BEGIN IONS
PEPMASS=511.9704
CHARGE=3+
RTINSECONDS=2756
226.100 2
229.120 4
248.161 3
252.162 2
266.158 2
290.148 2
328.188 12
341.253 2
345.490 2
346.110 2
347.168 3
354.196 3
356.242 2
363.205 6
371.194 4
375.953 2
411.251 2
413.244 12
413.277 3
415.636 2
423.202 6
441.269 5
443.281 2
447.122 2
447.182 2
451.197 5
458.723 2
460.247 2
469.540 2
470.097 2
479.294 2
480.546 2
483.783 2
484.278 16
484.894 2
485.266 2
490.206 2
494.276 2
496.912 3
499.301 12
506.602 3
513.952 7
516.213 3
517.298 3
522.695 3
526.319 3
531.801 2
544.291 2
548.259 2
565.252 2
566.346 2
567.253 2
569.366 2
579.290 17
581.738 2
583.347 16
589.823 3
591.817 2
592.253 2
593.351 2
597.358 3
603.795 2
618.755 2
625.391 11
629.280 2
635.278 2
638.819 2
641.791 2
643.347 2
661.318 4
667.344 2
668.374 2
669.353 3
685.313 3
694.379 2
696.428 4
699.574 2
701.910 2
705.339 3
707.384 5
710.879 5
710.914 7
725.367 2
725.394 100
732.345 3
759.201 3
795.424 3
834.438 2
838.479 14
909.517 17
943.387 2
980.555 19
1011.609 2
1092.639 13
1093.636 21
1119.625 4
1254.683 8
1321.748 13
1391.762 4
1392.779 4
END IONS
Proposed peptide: LVDIIAAIPESHKK (confidence 0.99)
Peak assignments:
725.394 → y6
1093.636 → y10
980.555 → y9
909.517 → y8
579.290 → internal PESHK
838.479 → y7
1321.748 → y12
499.301 → y4
328.188 → b3
625.391 → b6
710.914 → y13 2+
363.205 → y6 2+
707.384 → y6-H2O
451.197 → internal PESH
441.269 → b4
696.428 → b7
229.120 → internal DI
413.277 → a4
354.196 → y6-H2O 2+
701.910 → y13-H2O 2+

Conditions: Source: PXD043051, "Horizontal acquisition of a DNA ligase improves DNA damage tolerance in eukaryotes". The sample material stems from Adineta vaga. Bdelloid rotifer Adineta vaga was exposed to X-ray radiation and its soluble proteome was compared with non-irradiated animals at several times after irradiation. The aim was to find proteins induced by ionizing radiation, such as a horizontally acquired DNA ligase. Sample conditions: material: whole animal soluble protein extract. Digestion of the proteins employed trypsin. For these measurements the instrument was timsTOF Pro.